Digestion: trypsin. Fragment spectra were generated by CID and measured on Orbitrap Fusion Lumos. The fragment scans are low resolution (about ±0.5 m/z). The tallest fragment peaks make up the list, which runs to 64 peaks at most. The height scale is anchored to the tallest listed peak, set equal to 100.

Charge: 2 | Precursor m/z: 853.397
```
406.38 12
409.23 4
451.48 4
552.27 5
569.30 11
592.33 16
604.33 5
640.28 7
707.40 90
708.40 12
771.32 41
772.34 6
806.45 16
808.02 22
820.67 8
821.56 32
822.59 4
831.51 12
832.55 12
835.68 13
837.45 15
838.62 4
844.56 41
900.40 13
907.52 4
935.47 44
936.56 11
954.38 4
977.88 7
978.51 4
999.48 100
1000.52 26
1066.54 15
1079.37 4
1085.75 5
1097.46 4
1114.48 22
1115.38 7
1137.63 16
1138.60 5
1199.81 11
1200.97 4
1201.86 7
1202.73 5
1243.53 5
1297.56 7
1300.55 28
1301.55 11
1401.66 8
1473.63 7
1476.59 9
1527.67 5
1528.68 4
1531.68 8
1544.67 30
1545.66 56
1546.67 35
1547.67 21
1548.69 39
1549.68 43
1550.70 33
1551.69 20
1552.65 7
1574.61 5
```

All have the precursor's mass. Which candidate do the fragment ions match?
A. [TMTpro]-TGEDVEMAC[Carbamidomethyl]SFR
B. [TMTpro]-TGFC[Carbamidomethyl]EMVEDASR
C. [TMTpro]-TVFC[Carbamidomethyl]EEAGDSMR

Chosen: A ([TMTpro]-TGEDVEMAC[Carbamidomethyl]SFR).

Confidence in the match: 99%
Ions assigned:
* 406.38 = b1
* 409.23 = y3
* 552.27 = y4-NH3
* 569.30 = y4
* 592.33 = b3
* 640.28 = y5
* 707.40 = b4
* 708.40 = b4 13C
* 771.32 = y6
* 772.34 = y6 13C
* 806.45 = b5
* 844.56 = p-H2O(2+)
* 900.40 = y7
* 907.52 = a6
* 935.47 = b6
* 936.56 = b6 13C
* 999.48 = y8
* 1000.52 = y8 13C
* 1066.54 = b7
* 1097.46 = y9-NH3
* 1114.48 = y9
* 1115.38 = y9 13C
* 1137.63 = b8
* 1138.60 = b8 13C
* 1243.53 = y10
* 1297.56 = b9
* 1300.55 = y11
* 1301.55 = y11 13C
* 1531.68 = b11